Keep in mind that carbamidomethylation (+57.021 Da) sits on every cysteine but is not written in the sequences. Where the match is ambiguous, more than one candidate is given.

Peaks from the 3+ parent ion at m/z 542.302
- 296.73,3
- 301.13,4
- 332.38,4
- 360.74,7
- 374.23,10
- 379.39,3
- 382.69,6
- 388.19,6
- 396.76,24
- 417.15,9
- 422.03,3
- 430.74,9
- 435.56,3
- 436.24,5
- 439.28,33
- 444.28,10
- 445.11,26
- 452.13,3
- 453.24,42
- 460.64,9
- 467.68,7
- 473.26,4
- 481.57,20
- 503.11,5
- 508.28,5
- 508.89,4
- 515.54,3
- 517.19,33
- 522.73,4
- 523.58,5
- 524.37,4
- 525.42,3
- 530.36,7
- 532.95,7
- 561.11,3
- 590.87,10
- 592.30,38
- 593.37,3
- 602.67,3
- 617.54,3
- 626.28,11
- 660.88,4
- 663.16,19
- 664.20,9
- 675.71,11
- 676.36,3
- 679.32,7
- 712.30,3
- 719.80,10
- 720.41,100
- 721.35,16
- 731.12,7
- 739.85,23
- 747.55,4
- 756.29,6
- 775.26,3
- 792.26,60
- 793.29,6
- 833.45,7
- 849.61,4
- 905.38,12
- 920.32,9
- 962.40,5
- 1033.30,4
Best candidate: IAIHNDQLGAFAVQK (high)
Elemental formula: C73H117N21O21
Calculated monoisotopic mass: 1623.8733 Da
Share of listed intensity explained: 70%
Cleavages seen: 9 of 14
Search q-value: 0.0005
Measured neutral mass: 1623.884 Da
Residues whose order the peaks leave open: A2-Q7
Ion assignments:
360.74 → y7++
374.23 → y3
396.76 → b7++
417.15 → y8++ or b4-H2O
444.28 → b8-H2O++
445.11 → y4
453.24 → b8++
481.57 → b9++ or y9++
517.19 → b10++
590.87 → b11++
592.30 → y5
593.37 → y5 iso1
626.28 → b12++
663.16 → y6
675.71 → b13++
720.41 → y7
721.35 → y7 iso1
739.85 → b14++
756.29 → y14++
792.26 → b7
793.29 → b7 iso1
833.45 → y8
905.38 → b8
962.40 → b9
1033.30 → b10

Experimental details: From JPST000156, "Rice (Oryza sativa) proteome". Species sampled: Oryza sativa. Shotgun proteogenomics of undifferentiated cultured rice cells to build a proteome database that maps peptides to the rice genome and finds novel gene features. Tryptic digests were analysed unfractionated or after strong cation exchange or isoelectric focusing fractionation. Recorded for this sample: material: undifferentiated cultured cells; extract: tryptic digest; fraction: IEF fraction 5. Digestion of the proteins employed trypsin. What were the spectra measured on? LTQ Orbitrap. The fragment scans are low resolution (about ±0.5 m/z).